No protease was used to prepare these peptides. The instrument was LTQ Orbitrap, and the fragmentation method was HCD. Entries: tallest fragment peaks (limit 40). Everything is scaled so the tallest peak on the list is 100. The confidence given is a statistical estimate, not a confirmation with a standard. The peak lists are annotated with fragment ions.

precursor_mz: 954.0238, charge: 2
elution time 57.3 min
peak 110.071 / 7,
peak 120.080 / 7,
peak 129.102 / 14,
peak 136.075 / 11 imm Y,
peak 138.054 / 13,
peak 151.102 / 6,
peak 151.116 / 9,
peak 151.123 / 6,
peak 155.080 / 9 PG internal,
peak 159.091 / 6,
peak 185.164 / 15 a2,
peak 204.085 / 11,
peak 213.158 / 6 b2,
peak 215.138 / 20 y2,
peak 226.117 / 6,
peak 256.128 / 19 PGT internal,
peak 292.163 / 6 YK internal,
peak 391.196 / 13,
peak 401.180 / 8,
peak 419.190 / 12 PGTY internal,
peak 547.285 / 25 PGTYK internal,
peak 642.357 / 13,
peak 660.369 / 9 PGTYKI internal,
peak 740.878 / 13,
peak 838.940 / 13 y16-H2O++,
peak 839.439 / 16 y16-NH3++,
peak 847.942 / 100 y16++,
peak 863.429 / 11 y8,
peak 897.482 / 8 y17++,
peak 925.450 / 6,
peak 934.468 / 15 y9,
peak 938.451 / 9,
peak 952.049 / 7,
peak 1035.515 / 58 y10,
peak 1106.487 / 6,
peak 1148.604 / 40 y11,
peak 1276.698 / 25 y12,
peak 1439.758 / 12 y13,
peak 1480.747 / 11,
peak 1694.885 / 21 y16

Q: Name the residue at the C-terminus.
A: It is valine (V).

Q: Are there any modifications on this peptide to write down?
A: No, none.

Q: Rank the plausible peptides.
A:
* LVPGTYKITASARGYNPV, probability 99%

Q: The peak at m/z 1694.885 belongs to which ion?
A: m/z 1694.885 represents y16, namely the last 16 residues (PGTYKITASARGYNPV), charge 1+.